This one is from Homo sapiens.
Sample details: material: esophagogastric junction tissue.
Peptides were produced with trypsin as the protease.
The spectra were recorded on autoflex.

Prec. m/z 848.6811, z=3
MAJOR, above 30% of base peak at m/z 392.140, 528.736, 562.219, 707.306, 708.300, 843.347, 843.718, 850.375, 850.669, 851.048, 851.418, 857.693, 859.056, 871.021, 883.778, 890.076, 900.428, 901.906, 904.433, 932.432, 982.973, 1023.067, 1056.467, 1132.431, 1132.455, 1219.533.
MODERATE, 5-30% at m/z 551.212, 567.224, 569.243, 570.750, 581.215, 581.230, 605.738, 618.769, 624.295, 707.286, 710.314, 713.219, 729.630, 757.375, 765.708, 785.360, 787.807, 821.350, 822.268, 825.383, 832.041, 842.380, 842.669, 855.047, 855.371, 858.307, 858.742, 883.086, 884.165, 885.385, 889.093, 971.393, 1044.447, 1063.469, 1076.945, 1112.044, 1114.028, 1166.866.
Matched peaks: y10++ 528.736; y13++ 707.306; y10+ 1056.467; b3+ 392.140; b5-H2O+ 562.219; y20-H2O++ 1132.455; b8+ 971.393; y19++ 1076.945; b7+ 858.307; precursor-H2O+++ 842.669
Top hit: FDESTDYIC[+57.0215]PMEPSDGVSDSHR
Confidence in the match: 60%
Also possible: none in contention